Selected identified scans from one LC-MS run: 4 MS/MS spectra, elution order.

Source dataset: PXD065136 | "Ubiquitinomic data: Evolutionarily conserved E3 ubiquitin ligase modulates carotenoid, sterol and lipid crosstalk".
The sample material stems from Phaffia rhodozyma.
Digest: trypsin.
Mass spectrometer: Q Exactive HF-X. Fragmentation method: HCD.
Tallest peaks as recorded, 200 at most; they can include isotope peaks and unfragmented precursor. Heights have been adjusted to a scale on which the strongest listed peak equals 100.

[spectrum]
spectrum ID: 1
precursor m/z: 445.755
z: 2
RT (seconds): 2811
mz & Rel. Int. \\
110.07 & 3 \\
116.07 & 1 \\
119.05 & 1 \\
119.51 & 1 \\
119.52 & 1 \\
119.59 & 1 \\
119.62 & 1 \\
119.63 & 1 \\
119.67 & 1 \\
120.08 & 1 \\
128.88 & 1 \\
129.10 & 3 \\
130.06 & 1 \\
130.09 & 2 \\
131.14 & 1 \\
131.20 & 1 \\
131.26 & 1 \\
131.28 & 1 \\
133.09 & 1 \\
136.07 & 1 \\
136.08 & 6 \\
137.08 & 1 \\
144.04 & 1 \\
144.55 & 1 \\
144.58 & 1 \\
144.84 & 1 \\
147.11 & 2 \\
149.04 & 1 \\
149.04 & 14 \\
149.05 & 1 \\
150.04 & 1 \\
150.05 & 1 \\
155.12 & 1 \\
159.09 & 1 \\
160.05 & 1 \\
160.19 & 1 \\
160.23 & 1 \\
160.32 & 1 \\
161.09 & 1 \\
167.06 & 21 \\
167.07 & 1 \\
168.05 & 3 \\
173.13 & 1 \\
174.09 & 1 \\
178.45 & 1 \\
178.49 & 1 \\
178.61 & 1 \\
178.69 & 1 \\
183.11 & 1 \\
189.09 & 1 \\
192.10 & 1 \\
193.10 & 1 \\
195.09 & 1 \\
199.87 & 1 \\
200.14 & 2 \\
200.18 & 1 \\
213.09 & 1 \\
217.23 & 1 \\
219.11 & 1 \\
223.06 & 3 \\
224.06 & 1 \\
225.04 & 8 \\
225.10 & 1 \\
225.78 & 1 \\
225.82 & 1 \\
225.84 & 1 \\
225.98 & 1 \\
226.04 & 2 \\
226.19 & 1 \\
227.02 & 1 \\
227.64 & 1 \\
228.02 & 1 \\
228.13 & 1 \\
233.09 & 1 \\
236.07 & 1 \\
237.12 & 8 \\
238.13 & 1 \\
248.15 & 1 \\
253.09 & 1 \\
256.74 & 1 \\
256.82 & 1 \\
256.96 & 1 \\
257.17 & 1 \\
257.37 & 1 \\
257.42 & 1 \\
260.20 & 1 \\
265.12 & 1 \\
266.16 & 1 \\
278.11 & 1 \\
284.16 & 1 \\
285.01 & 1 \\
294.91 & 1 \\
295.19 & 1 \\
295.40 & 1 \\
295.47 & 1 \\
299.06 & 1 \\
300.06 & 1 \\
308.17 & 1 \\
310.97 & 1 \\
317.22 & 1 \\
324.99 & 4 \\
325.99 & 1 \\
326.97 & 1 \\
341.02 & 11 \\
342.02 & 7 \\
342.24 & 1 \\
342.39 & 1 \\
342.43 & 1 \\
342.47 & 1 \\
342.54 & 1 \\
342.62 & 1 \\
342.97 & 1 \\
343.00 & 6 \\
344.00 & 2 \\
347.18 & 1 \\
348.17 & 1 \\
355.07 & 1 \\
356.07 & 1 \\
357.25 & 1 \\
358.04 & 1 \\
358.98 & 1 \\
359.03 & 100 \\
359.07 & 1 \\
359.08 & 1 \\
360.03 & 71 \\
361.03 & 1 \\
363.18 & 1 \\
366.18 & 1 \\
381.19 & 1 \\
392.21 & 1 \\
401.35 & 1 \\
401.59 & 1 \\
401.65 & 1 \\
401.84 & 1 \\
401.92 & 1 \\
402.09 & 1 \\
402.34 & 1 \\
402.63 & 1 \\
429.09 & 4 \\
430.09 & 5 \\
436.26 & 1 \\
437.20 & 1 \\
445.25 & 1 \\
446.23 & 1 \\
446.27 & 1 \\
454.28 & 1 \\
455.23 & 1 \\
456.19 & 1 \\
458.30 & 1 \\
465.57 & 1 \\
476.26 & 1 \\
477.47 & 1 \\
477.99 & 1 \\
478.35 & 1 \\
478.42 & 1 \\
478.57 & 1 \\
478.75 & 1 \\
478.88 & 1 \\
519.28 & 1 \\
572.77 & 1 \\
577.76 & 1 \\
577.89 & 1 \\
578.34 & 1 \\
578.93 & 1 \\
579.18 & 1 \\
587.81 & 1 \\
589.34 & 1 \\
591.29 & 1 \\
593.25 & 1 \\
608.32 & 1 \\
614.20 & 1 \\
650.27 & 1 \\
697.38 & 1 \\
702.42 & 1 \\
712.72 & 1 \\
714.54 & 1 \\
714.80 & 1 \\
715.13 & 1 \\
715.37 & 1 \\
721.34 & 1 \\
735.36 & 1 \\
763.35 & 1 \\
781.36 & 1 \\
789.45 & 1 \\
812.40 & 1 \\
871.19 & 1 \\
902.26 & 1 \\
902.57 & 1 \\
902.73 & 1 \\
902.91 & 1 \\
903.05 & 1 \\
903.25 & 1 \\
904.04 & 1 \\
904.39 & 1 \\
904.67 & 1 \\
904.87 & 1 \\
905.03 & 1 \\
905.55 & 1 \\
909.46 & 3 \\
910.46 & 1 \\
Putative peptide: TSIMTPLK
Reliability: probable
Close rivals: none
Mods: none
Elemental formula: C39H71N9O12S
Matched intensity: 4%
Bond coverage: 7 of 7
Peak assignments: 129.10 y1-H2O, 130.09 y1-NH3, 147.11 y1, 161.09 a2, 189.09 b2, 260.20 y2, 284.16 b3-H2O, 357.25 y3, 458.30 y4, 589.34 y5, 702.42 y6, 789.45 y7
Probable co-eluting peptide: TYNLDHKPDGWHGLK, 4+, precursor 445.97. Ions: 265.12 b2, 317.22 y3, 454.28 y4, 697.38 y6, 812.40 y7, 909.46 y8

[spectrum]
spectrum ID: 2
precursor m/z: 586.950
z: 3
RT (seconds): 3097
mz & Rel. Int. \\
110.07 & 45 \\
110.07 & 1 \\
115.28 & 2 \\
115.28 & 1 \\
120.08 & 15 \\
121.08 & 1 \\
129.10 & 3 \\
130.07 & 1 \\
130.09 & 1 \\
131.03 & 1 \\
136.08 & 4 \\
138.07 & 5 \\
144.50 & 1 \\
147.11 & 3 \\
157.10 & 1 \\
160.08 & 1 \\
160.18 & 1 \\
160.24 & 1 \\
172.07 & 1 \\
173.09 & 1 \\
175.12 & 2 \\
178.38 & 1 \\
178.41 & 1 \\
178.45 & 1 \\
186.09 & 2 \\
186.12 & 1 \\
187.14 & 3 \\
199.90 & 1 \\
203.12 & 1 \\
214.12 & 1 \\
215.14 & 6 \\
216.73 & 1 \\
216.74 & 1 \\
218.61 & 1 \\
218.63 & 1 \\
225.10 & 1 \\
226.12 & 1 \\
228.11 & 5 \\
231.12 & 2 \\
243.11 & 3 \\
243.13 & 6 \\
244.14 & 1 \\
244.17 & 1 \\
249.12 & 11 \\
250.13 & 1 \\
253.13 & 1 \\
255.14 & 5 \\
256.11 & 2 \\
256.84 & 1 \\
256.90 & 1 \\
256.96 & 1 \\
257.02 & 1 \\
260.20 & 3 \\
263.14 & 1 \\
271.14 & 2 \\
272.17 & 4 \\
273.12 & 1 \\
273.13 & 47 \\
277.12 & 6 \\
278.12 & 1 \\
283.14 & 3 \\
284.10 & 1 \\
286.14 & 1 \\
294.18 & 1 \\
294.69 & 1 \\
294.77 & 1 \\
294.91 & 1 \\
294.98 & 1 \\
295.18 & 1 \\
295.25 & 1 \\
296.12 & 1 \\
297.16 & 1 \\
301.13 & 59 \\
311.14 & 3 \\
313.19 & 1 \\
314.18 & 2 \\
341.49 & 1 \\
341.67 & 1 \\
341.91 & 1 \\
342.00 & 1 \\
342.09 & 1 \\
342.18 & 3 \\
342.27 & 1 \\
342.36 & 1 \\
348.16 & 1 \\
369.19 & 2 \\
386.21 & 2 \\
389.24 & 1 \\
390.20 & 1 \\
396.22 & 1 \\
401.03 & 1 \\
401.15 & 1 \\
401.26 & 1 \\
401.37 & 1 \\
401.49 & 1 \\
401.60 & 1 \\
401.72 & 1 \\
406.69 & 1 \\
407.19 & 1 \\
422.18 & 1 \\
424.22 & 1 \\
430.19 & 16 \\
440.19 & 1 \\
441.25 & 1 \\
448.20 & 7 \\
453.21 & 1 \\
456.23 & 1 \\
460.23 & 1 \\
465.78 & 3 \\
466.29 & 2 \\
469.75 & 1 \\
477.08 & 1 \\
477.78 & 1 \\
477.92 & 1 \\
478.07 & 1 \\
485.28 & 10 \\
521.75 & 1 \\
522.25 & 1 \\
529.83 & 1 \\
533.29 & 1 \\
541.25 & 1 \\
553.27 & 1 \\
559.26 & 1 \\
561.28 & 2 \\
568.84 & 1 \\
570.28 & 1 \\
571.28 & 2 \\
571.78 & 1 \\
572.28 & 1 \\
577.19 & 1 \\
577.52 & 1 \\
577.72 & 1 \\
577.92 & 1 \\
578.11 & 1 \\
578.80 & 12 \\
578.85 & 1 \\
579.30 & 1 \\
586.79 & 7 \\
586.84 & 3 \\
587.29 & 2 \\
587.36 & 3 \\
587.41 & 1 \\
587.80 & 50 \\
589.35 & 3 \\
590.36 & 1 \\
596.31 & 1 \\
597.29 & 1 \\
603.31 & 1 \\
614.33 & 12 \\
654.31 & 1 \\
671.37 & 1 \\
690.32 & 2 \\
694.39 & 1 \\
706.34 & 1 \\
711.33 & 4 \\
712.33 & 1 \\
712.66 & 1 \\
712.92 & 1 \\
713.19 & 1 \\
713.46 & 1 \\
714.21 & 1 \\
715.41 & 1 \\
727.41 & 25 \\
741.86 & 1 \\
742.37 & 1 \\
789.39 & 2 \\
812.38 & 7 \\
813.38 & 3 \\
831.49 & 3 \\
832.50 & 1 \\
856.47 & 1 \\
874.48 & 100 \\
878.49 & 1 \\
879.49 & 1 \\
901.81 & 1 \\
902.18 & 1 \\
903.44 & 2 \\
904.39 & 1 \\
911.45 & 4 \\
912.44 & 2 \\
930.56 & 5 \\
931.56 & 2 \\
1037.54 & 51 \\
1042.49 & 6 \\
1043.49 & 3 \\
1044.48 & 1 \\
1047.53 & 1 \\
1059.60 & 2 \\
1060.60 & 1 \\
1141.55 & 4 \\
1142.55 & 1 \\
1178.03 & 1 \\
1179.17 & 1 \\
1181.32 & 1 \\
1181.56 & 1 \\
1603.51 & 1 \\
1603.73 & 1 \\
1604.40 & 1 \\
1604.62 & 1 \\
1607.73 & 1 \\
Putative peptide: FEAGNVVMVTGGHNNGR
Reliability: secure
Close rivals: none
Mods: none
Elemental formula: C73H115N25O24S
Matched intensity: 18%
Bond coverage: 11 of 16
Peak assignments: 110.07 imm(H), 120.08 imm(F), 121.08 imm(F) M+1, 175.12 y1, 249.12 a2, 250.13 a2 M+1, 277.12 b2, 278.12 b2 M+1, 348.16 b3, 406.69 y8^2+, 407.19 y8^2+ M+1, 456.23 y9^2+, 460.23 y4, 521.75 y10^2+, 522.25 y10^2+ M+1, 571.28 y11^2+, 571.78 y11^2+ M+1, 572.28 y11^2+ M+2, 597.29 y5, 654.31 y6, 706.34 y14^2+, 711.33 y7, 712.33 y7 M+1, 741.86 y15^2+, 742.37 y15^2+ M+1, 812.38 y8, 813.38 y8 M+1, 911.45 y9, 912.44 y9 M+1, 1042.49 y10, 1043.49 y10 M+1, 1044.48 y10 M+2, 1141.55 y11, 1142.55 y11 M+1
Probable co-eluting peptide: HYFIEVNPR, 2+, precursor 587.80. Ions: 272.17 y2, 301.13 b2, 386.21 y3, 448.20 b3, 485.28 y4, 561.28 b4, 614.33 y5, 690.32 b5, 727.41 y6, 789.39 b6, 874.48 y7, 1037.54 y8

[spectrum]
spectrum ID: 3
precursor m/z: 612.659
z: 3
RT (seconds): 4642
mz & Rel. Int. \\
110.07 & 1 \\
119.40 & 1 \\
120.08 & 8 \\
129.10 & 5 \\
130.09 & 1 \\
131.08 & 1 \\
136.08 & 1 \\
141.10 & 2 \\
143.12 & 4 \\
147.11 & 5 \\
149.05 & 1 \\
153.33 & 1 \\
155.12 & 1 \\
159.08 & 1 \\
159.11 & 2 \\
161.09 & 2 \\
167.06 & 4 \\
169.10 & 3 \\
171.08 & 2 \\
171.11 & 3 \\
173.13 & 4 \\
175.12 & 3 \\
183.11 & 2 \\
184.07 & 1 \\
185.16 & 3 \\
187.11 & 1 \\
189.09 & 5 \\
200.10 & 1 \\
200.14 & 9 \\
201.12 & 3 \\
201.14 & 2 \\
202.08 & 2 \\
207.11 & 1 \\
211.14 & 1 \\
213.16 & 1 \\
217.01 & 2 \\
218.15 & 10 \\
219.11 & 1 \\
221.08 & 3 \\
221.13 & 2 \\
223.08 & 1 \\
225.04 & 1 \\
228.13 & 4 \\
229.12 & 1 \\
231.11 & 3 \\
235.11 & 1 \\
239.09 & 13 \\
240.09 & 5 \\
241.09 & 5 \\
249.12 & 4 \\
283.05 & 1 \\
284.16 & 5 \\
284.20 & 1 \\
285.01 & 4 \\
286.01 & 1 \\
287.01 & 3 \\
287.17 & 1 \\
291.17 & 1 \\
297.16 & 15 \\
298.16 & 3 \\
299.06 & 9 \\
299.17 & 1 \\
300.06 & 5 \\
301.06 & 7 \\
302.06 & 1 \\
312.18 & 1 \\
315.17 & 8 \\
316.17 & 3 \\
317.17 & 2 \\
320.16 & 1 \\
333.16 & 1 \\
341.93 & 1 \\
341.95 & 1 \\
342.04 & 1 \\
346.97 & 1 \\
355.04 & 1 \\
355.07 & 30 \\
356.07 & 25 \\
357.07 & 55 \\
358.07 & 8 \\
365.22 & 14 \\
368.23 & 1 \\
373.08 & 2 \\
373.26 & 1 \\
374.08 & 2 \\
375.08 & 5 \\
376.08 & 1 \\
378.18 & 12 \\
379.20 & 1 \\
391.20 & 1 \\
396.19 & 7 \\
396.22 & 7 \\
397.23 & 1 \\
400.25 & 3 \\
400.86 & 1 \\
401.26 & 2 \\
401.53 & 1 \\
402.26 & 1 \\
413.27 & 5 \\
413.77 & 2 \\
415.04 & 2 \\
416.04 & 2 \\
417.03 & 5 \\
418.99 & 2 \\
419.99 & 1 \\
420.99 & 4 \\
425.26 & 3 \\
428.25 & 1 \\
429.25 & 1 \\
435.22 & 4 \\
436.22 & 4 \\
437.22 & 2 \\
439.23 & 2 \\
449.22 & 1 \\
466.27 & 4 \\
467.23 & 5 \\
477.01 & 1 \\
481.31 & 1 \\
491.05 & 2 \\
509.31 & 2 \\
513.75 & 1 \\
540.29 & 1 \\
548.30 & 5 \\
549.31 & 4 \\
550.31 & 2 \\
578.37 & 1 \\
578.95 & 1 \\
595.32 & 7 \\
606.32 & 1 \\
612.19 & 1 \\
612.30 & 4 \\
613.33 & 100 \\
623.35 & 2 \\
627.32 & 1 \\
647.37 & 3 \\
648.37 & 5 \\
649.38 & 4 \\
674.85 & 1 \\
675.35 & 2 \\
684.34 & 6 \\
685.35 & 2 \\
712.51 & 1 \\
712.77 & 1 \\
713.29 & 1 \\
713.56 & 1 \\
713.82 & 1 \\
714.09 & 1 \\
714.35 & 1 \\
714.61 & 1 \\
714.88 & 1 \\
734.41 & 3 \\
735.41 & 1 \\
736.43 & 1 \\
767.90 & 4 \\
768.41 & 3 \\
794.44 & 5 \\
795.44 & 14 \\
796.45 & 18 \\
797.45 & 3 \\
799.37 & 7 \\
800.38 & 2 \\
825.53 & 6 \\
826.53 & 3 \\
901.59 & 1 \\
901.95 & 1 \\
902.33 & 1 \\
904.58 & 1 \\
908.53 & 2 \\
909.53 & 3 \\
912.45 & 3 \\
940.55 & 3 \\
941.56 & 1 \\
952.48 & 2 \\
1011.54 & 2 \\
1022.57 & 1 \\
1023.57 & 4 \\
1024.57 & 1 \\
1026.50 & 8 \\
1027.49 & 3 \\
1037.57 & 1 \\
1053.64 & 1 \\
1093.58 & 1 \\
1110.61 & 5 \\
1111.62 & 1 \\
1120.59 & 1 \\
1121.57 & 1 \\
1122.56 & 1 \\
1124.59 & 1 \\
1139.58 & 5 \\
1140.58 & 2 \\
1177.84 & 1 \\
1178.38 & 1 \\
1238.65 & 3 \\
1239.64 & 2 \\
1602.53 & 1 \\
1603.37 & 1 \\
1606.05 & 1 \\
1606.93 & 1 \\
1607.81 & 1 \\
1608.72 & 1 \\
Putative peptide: TSIPAQVINLDGSDLHR
Reliability: probable
Close rivals: none
Mods: none
Elemental formula: C78H130N24O27
Matched intensity: 11%
Bond coverage: 13 of 16
Peak assignments: 110.07 imm(H), 161.09 a2, 171.08 b2-H2O, 175.12 y1, 189.09 b2, 284.16 b3-H2O, 312.18 y2, 425.26 y3, 513.75 y9^2+, 540.29 y4, 627.32 y5, 674.85 y12-H2O^2+, 675.35 y12-NH3^2+, 684.34 y6, 685.35 y6 M+1, 767.90 y14^2+, 768.41 y14^2+ M+1, 799.37 y7, 800.38 y7 M+1, 912.45 y8, 1026.50 y9, 1027.49 y9 M+1, 1121.57 y10-H2O, 1122.56 y10-H2O M+1, 1139.58 y10, 1140.58 y10 M+1, 1238.65 y11, 1239.64 y11 M+1

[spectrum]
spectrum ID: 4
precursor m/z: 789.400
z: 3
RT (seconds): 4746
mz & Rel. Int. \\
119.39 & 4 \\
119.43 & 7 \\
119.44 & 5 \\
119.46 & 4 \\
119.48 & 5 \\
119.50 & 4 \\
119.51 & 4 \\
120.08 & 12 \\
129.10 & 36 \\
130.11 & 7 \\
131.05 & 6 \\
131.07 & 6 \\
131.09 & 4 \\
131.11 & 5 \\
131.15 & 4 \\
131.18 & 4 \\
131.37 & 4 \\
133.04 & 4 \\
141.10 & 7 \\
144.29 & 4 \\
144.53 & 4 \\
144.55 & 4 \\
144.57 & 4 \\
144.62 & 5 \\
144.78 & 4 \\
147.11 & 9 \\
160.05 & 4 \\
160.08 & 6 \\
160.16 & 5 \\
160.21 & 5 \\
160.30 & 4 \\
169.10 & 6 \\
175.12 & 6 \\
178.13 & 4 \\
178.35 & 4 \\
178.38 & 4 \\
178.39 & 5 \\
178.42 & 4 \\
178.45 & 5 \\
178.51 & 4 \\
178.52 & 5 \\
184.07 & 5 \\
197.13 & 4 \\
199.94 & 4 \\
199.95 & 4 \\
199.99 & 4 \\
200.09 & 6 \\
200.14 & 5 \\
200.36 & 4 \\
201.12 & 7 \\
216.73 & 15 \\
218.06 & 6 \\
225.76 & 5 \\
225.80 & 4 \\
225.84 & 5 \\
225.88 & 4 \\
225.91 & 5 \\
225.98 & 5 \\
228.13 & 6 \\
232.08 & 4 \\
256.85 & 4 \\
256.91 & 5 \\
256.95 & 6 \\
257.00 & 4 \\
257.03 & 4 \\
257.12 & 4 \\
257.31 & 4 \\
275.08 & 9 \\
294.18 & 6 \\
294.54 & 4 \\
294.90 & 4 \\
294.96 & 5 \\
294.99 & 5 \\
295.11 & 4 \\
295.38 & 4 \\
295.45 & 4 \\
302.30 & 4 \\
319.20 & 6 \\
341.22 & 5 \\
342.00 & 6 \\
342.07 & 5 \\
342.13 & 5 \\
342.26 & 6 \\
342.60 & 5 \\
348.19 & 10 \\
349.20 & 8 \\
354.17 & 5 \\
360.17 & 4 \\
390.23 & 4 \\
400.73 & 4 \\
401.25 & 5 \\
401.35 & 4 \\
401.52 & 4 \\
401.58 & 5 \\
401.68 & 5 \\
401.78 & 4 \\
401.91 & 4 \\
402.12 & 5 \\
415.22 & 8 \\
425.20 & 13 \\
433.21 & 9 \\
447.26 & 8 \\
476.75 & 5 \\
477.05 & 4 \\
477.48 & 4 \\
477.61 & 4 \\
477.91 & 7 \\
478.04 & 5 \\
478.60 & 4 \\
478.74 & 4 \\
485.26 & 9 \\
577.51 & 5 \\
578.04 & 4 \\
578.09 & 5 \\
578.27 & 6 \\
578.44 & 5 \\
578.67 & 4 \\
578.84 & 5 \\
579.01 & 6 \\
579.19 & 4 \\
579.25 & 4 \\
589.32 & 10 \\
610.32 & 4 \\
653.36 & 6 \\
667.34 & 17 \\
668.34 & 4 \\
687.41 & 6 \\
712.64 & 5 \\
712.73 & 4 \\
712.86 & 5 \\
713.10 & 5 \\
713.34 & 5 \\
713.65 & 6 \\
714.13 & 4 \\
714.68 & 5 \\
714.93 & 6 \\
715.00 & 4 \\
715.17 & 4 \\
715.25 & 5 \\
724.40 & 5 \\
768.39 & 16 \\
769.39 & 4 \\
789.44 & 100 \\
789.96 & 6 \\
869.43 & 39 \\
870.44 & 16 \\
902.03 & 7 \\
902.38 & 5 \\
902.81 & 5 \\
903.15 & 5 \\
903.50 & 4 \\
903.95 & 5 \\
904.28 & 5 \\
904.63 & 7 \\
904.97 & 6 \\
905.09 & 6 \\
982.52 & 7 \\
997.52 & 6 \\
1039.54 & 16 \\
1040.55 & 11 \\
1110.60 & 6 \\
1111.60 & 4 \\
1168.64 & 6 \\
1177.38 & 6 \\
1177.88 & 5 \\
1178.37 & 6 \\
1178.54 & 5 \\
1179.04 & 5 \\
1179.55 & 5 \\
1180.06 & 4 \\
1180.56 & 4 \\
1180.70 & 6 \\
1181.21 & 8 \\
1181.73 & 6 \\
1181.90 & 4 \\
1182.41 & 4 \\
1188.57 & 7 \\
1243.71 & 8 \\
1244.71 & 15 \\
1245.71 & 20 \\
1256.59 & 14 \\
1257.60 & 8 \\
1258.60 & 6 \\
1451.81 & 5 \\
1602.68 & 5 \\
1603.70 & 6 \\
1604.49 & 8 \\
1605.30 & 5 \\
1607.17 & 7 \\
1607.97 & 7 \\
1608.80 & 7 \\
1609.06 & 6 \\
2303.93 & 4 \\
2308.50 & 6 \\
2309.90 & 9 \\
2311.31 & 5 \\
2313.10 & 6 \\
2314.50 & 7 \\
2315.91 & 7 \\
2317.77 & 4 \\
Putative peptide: APLEK[+114.0429]AC[+57.0215]LLGC[+57.0215]GITTGYGAATK
Reliability: secure
Close rivals: none
Mods: a diglycine remnant of ubiquitin on K5, carbamidomethylation on C7 and carbamidomethylation on C11
Elemental formula: C101H168N28O33S2
Matched intensity: 22%
Bond coverage: 15 of 21
Peak assignments: 129.10 y1-H2O, 130.11 y1-H2O M+1, 133.04 imm(C(cam)), 141.10 a2, 147.11 y1, 169.10 b2, 275.08 int GC[+57.0215]G, 319.20 y3, 390.23 y4, 447.26 y5, 610.32 y6, 653.36 b5, 667.34 y7, 668.34 y7 M+1, 724.40 b6, 768.39 y8, 769.39 y8 M+1, 869.43 y9, 870.44 y9 M+1, 982.52 y10, 997.52 b8, 1039.54 y11, 1040.55 y11 M+1, 1110.60 b9, 1111.60 b9 M+1, 1256.59 y13, 1257.60 y13 M+1, 1258.60 y13 M+2